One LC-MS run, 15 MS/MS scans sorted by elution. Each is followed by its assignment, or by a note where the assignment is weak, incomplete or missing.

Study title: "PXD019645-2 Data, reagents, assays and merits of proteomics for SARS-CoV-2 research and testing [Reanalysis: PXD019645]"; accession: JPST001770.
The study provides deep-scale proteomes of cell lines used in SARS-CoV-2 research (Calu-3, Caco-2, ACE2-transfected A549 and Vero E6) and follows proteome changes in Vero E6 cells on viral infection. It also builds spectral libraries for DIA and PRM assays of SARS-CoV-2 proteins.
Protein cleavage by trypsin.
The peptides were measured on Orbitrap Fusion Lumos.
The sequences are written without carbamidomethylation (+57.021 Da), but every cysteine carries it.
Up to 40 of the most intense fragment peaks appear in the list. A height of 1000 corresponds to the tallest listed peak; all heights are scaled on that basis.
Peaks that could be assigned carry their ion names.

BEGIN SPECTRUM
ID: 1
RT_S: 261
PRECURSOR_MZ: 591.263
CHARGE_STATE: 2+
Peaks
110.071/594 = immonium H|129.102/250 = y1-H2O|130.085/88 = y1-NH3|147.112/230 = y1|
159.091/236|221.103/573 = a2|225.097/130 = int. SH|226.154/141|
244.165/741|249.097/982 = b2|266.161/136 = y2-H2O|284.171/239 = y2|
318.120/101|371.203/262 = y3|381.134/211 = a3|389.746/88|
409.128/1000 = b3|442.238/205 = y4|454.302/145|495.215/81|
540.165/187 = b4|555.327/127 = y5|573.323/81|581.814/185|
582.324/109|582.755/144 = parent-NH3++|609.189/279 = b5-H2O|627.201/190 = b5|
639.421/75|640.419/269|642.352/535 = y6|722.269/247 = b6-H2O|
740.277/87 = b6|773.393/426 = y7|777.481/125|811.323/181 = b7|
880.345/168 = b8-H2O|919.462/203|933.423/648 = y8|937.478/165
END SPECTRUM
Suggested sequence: (-17.03)-QHCMSLASHK (0.99)
Formula: C48H76N16O15S2
Share of listed intensity explained: 75%
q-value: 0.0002

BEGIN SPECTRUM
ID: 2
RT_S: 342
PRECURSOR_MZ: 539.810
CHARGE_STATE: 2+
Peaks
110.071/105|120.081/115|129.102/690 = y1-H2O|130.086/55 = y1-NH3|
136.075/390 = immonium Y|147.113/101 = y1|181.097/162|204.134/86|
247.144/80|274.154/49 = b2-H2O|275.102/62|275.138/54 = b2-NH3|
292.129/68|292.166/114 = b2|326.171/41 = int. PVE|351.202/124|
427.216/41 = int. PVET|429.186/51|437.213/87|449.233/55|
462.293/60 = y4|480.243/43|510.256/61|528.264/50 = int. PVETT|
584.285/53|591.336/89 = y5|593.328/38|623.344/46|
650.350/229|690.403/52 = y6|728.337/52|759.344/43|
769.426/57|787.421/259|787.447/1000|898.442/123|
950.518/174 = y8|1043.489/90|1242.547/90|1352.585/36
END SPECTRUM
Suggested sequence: KYPVETTLK (0.99)
Formula: C50H83N11O15
Share of listed intensity explained: 38%
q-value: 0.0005

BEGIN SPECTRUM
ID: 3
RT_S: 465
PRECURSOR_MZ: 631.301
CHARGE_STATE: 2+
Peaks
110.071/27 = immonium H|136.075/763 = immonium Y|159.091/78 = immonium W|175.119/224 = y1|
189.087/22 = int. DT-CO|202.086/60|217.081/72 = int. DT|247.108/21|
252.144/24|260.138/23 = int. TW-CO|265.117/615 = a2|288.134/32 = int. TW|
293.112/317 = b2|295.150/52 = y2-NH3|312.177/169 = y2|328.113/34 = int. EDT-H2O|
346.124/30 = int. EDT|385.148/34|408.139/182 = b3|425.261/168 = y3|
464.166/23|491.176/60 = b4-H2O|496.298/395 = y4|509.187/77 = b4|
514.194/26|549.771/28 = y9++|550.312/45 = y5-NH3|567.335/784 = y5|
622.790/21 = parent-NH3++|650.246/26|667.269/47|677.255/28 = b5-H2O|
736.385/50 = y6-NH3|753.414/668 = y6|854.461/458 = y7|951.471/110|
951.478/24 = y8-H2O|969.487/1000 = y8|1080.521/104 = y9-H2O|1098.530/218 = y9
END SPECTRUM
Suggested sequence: YEDTWAALHR (0.99)
Formula: C57H80N16O17
Share of listed intensity explained: 95%
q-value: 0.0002

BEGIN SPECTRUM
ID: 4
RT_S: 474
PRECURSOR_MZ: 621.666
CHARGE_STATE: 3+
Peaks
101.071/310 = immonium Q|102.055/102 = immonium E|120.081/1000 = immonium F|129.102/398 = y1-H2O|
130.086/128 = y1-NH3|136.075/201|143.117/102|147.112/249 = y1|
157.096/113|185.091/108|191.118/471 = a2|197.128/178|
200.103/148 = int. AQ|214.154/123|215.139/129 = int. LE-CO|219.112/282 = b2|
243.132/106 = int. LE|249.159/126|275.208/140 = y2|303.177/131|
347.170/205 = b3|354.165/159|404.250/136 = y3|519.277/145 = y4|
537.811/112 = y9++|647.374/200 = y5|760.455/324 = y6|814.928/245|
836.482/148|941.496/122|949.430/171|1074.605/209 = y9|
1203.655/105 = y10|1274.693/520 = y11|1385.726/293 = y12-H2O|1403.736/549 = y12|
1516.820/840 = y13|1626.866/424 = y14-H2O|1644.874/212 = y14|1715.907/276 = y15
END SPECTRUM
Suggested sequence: FAQLEAENSILKDEKK (0.99)
Formula: C82H135N21O28
Share of listed intensity explained: 81%
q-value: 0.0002

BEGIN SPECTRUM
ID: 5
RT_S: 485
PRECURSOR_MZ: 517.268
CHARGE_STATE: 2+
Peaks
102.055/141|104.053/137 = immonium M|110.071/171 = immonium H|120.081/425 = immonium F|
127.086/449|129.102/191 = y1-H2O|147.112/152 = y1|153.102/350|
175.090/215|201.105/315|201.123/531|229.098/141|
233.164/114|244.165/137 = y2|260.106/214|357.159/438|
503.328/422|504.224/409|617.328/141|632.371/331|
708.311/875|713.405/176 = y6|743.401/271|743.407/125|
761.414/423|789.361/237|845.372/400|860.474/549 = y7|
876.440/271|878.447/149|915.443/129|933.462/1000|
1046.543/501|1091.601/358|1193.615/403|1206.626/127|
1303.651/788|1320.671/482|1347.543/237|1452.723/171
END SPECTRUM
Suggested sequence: (+42.01)-MFGFHKPK (0.90)
Formula: C50H72N12O10S
Share of listed intensity explained: 15%
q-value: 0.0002

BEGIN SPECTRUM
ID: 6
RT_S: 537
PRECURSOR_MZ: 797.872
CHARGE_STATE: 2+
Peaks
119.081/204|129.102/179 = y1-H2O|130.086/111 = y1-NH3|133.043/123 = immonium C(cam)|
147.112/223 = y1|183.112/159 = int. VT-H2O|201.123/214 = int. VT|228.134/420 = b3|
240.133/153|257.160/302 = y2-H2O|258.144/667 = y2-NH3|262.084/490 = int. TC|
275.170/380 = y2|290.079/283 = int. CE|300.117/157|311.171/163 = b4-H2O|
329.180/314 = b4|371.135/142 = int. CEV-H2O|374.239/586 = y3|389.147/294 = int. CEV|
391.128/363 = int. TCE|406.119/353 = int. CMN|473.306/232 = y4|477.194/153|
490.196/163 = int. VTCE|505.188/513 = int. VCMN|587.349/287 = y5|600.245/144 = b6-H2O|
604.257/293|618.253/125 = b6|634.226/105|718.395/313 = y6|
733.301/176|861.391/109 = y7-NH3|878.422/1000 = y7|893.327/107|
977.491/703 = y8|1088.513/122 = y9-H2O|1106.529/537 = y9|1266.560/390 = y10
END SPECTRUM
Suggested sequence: AGVTCEVCMNVVQK (0.99)
Formula: C64H111N19O22S3
Share of listed intensity explained: 89%
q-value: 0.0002

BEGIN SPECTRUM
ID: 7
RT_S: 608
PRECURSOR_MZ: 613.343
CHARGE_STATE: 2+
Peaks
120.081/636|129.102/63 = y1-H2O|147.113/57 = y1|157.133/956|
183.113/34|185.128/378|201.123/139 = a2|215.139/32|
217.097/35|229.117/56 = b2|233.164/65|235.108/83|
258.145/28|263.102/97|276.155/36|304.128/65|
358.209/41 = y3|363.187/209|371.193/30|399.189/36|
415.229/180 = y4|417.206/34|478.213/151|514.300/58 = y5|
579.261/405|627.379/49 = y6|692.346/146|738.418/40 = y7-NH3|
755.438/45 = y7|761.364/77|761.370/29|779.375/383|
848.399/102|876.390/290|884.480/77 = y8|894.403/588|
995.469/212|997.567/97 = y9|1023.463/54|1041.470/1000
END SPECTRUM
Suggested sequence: EVLEQLVGPNK (0.90)
Formula: C54H92N14O18
Share of listed intensity explained: 13%
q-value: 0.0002

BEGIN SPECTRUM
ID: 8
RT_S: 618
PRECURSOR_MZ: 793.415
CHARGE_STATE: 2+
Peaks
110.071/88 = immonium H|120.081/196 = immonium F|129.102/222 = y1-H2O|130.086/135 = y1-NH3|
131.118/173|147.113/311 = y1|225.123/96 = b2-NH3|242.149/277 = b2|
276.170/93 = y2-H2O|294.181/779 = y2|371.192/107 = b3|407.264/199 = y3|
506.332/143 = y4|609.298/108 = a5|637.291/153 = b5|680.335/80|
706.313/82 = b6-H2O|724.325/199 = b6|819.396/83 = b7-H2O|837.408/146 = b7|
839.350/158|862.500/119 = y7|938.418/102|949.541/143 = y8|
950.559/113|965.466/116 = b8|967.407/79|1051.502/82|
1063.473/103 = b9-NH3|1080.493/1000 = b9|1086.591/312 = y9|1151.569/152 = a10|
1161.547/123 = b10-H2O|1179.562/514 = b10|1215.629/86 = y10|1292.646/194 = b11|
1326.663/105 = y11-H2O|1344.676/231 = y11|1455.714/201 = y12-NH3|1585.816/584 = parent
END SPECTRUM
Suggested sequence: LQEEHSLQDVIFK (0.99)
Formula: C71H112N18O23
Share of listed intensity explained: 90%
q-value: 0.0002

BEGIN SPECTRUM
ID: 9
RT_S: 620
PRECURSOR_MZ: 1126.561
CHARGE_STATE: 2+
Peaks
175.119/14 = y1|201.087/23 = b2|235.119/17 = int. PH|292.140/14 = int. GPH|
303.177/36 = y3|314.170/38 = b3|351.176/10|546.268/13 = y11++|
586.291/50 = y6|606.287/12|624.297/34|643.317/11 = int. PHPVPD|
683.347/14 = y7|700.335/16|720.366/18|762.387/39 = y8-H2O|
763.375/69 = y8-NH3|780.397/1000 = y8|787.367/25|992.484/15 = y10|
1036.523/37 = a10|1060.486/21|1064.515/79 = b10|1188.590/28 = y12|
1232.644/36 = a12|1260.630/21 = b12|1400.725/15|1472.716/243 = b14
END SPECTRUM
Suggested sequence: AELVCLSGPHPVPDPPGPEGAR (0.90)
Formula: C98H154N28O31S
Share of listed intensity explained: 92%
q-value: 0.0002

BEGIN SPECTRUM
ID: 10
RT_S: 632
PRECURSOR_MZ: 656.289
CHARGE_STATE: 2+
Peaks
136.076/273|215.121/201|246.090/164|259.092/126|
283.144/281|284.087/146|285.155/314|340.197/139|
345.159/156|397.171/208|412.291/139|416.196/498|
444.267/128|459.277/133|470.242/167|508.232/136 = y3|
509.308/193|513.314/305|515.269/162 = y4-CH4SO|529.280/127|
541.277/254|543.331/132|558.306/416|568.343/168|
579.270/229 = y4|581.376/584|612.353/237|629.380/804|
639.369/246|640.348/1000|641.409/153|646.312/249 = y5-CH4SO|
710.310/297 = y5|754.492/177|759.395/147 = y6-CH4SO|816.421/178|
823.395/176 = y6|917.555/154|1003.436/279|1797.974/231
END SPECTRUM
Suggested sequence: ETEELMAWM(+15.99)R (0.90)
Formula: C55H86N14O19S2
Share of listed intensity explained: 14%
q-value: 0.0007

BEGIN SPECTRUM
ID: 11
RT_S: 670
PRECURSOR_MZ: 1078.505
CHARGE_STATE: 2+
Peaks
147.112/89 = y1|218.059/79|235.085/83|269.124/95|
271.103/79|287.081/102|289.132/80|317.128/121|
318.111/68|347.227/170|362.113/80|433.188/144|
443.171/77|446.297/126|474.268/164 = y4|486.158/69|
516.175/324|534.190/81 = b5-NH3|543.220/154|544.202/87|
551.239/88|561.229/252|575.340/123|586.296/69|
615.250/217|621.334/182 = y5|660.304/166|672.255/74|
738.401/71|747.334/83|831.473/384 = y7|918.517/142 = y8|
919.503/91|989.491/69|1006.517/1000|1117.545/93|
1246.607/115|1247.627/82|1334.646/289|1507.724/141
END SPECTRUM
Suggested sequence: QSSM(+15.99)TVMEAQESPLFNNVK (0.65); QSSMTVM(+15.99)EAQESPLFNNVK (0.25)
Localization is not certain.

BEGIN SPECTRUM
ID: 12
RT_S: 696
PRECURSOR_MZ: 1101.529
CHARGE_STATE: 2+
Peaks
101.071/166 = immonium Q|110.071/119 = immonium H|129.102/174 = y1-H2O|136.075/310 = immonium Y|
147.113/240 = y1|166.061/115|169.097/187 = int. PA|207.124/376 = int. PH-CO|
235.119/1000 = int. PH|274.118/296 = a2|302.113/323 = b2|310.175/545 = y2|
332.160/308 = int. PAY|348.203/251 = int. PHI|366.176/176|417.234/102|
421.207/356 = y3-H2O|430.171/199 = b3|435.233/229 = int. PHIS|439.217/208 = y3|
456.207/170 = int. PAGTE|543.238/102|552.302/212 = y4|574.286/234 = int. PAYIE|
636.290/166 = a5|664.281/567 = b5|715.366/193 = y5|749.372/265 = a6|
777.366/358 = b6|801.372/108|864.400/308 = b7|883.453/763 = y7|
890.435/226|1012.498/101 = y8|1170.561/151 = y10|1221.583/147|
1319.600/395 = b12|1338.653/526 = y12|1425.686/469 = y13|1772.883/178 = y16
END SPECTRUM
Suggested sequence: DWQPHISPAGTEPAYIEYK (0.99)
Formula: C102H144N24O31
Share of listed intensity explained: 91%
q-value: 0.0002

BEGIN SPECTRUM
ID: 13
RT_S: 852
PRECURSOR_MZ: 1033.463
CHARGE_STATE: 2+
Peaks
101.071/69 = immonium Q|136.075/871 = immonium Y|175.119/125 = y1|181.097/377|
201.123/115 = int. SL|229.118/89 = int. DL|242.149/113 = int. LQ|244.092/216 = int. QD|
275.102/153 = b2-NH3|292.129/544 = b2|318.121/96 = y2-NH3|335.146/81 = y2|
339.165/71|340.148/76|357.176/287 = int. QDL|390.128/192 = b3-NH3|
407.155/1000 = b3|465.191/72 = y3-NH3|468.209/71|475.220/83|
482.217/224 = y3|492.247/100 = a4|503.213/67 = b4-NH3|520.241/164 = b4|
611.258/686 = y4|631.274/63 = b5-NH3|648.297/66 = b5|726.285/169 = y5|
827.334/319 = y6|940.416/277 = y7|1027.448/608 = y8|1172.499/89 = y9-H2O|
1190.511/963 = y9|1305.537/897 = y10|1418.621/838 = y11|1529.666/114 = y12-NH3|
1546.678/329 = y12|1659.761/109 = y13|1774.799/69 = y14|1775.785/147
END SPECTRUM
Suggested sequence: YQDLQLDYSLTDEFCR (0.99)
Formula: C90H132N22O32S
Share of listed intensity explained: 93%
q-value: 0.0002

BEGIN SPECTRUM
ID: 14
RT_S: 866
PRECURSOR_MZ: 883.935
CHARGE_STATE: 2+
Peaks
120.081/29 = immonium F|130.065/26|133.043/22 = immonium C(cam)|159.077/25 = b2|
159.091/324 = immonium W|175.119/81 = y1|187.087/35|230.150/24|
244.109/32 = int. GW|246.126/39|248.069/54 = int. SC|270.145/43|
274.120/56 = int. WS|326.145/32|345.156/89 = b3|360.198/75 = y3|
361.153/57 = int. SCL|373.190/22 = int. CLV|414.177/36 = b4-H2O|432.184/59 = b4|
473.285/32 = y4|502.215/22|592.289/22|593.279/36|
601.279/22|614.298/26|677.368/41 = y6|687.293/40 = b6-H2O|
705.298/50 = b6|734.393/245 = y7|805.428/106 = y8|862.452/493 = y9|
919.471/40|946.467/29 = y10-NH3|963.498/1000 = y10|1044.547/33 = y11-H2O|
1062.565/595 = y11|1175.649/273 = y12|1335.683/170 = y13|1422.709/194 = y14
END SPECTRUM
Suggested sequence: TGWSCLVTGAGGFLGQR (0.99)
Formula: C77H119N23O23S
Share of listed intensity explained: 92%
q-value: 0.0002

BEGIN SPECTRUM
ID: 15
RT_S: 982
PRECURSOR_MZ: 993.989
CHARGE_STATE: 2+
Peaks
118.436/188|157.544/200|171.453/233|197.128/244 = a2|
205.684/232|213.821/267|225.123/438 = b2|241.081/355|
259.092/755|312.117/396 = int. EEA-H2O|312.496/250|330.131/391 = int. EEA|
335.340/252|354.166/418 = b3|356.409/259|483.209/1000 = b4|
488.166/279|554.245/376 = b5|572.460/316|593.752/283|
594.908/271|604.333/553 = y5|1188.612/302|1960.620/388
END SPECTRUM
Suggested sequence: (-17.03)-QLEEAMNTQLELSEQLK (0.90)
Formula: C84H139N21O32S
Share of listed intensity explained: 44%
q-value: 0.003